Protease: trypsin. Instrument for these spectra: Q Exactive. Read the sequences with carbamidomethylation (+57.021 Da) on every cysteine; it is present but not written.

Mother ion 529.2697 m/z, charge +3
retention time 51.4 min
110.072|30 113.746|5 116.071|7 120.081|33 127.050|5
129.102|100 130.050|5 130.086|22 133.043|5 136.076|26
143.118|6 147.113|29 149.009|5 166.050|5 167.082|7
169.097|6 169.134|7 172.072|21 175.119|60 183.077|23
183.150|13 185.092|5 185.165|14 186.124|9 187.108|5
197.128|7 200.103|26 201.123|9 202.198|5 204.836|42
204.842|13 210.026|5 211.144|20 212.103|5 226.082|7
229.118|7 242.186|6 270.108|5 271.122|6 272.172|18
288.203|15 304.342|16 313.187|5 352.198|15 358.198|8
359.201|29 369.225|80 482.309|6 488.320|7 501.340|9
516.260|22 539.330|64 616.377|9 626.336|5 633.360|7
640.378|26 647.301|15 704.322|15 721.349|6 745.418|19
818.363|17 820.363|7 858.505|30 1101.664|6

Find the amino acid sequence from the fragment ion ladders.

The precursor appears at m/z 529.2697 with charge 3+; its neutral mass is 1584.787 Da.

y series from the C-terminal end, starting value H2O + H+ (19.018):
y1 175.119: +156.101 = R
y2 272.172: +97.053 = P
y3 369.225: +97.053 = P
y4 482.309: +113.084 = L/I
y5 539.330: +57.021 = G
y6 640.378: +101.048 = T
From: last y ion; to: whole peptide (MH+); difference: 945.42 = an open gap

We read the b series from the N-terminus, starting from a proton (1.007):
b 516.260: +515.253 = an open gap
b 647.301: +131.041 = M
b 704.322: +57.021 = G
b 818.363: +114.041 = N

Between the cleavages of b 818.363 and y 640.378, by the precursor mass: 128.06 = Q

That gives (515.253 Da)MGNQTGLPPR; these steps do not settle the rest. I and L are not distinguished.

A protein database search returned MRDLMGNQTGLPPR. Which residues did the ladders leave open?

Gap 515.253 -> MRDL (515.253)
Whole peptide: calculated 1584.786 Da, measured 1584.787.

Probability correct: 99%
Assigned peaks:
y1: 175.119
b2-NH3: 271.122
y2: 272.172
y3-NH3: 352.198
y3: 369.225
y4: 482.309
b4: 516.260
y5: 539.330
y6: 640.378
b5: 647.301
b6: 704.322
b7: 818.363